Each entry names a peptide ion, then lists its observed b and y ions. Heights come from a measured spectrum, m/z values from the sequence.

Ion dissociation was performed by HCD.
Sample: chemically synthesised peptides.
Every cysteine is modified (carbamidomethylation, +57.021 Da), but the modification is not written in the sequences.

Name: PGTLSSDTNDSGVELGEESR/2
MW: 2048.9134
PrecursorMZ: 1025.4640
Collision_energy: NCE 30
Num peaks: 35
155.081 23 b(2)
175.119 12 y(1)
256.129 100 b(3)
262.151 41 y(2)
369.213 35 b(4)
391.194 25 y(3)
456.245 21 b(5)
520.236 12 y(4)
543.277 7 b(6)
577.258 81 y(5)
658.304 45 b(7)
690.342 67 y(6)
759.352 8 b(8)
819.384 67 y(7)
841.361 3 y(16)++
873.395 9 b(9)
897.903 4 y(17)++
918.453 17 y(8)
948.427 5 y(18)++
975.474 44 y(9)
976.938 2 y(19)++
988.422 34 b(10)
1062.506 94 y(10)
1075.454 5 b(11)
1132.475 3 b(12)
1177.533 36 y(11)
1231.544 11 b(13)
1291.576 42 y(12)
1360.586 13 b(14)
1392.624 63 y(13)
1473.670 7 b(15)
1507.651 38 y(14)
1594.683 59 y(15)
1681.715 65 y(16)
1794.799 8 y(17)

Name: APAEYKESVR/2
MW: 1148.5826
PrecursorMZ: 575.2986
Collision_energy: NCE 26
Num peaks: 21
169.097 13 b(2)
175.119 6 y(1)
240.134 7 b(3)
274.187 1 y(2)
361.219 7 y(3)
369.177 16 b(4)
391.214 2 y(6)++
455.735 5 y(7)++
490.262 12 y(4)
491.254 22 y(8)++
532.240 7 b(5)
539.780 100 y(9)++
618.357 16 y(5)
660.335 3 b(6)
781.420 27 y(6)
789.378 3 b(7)
876.410 1 b(8)
910.463 16 y(7)
975.478 3 b(9)
981.500 29 y(8)
1078.553 2 y(9)

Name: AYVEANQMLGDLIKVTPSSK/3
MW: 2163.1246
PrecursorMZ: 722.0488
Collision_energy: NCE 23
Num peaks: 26
147.113 1 y(1)
234.145 1 y(2)
235.108 59 b(2)
334.176 25 b(3)
373.724 1 y(7)++
418.230 5 y(4)
463.219 12 b(4)
486.808 2 y(9)++
519.277 4 y(5)
534.256 8 b(5)
544.322 2 y(10)++
572.832 12 y(11)++
618.346 2 y(6)
629.374 10 y(12)++
648.299 2 b(6)
694.895 15 y(13)++
746.441 2 y(7)
758.924 12 y(14)++
776.357 2 b(7)
815.945 40 y(15)++
851.464 60 y(16)++
915.985 100 y(17)++
965.519 68 y(18)++
966.001 72 b(18)++
1144.657 2 y(11)
1257.741 1 y(12)

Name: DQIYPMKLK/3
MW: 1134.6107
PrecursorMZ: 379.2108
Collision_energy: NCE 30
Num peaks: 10
147.113 57 y(1)
244.093 31 b(2)
260.170 4 y(4)++
260.197 32 y(2)
308.696 77 y(5)++
388.292 23 y(3)
390.228 24 y(6)++
519.332 28 y(4)
616.385 100 y(5)
779.448 11 y(6)

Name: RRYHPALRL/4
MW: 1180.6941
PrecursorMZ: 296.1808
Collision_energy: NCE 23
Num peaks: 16
157.108 3 b(2)++
205.115 8 b(4)+++
237.466 2 b(5)+++
238.640 5 b(3)++
261.145 1 b(6)+++
285.192 64 y(5)++
288.203 12 y(2)
307.169 100 b(4)++
313.210 2 b(2)
355.696 2 b(5)++
391.214 3 b(6)++
401.287 38 y(3)
447.756 1 b(7)++
472.324 67 y(4)
476.273 12 b(3)
569.377 15 y(5)

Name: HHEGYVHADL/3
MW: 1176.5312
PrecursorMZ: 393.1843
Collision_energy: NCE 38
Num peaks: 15
132.102 20 y(1)
138.066 13 b(2)++
202.587 9 b(3)++
231.098 11 b(4)++
247.129 25 y(2)
275.125 100 b(2)
312.630 2 b(5)++
318.166 1 y(3)
362.164 5 b(6)++
404.168 6 b(3)
430.694 2 b(7)++
455.225 8 y(4)
461.189 16 b(4)
624.253 39 b(5)
723.321 26 b(6)

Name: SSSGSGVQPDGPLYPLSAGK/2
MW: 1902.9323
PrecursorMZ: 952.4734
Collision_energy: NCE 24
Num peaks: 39
147.113 1 y(1)
175.071 1 b(2)
204.134 6 y(2)
275.171 5 y(3)
319.125 1 b(4)
362.203 7 y(4)
406.157 2 b(5)
463.178 3 b(6)
475.287 1 y(5)
562.247 16 b(7)
572.340 51 y(6)
607.824 2 y(12)++
671.854 5 y(13)++
690.305 30 b(8)
721.388 1 y(14)++
735.404 10 y(7)
749.899 1 y(15)++
787.358 1 b(9)
793.415 2 y(16)++
821.925 4 y(17)++
865.441 5 y(18)++
902.385 4 b(10)
908.957 1 y(19)++
945.540 5 y(9)
959.406 2 b(11)
1002.562 12 y(10)
1117.589 3 y(11)
1169.543 4 b(13)
1214.642 100 y(12)
1332.607 15 b(14)
1342.700 18 y(13)
1441.769 2 y(14)
1498.790 3 y(15)
1542.743 2 b(16)
1585.822 1 y(16)
1629.776 1 b(17)
1700.813 1 b(18)
1729.875 1 y(18)
1757.834 1 b(19)

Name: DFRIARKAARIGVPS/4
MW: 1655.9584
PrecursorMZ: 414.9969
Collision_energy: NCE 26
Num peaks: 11
106.050 1 y(1)
203.103 11 y(2)
380.217 1 b(6)++
395.904 1 b(10)+++
419.204 1 b(3)
433.598 1 b(11)+++
452.605 7 b(12)+++
465.628 1 y(13)+++
485.628 100 b(13)+++
515.301 2 b(9)++
678.405 1 b(12)++

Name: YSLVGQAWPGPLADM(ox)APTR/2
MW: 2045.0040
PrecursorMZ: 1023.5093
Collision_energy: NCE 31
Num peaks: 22
175.119 12 y(1)
251.103 3 b(2)
364.187 7 b(3)
373.219 5 y(3)
444.257 2 y(4)
463.255 4 b(4)
571.287 8 y(11)++
591.292 7 y(5)
648.335 3 b(6)
664.327 7 y(12)++
706.319 3 y(6)
719.372 9 b(7)
777.356 4 y(7)
905.452 5 b(8)
987.493 5 y(9)
1002.504 2 b(9)
1044.514 7 y(10)
1141.567 100 y(11)
1327.646 20 y(12)
1398.683 9 y(13)
1526.742 2 y(14)
1583.763 8 y(15)

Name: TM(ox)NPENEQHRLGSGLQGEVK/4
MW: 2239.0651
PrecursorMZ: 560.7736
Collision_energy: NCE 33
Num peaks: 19
147.113 27 y(1)
246.181 33 y(2)
249.090 5 b(2)
280.656 3 y(5)++
363.133 8 b(3)
432.245 21 y(4)
560.304 22 y(5)
560.930 18 b(15)+++
572.328 8 y(11)++
594.303 6 y(16)+++
626.654 100 y(17)+++
640.857 21 y(12)++
683.812 4 b(11)++
704.886 12 y(13)++
769.408 9 y(14)++
826.429 23 y(15)++
874.463 8 y(9)
890.950 20 y(16)++
939.477 20 y(17)++

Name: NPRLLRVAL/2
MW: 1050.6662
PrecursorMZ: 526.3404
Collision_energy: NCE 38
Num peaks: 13
132.102 59 y(1)
203.139 50 y(2)
212.103 13 b(2)
368.204 17 b(3)
375.740 75 b(6)++
420.793 11 y(7)++
458.309 31 y(4)
460.793 67 b(8)++
469.319 37 y(8)++
481.288 13 b(4)
571.393 64 y(5)
594.372 14 b(5)
684.477 100 y(6)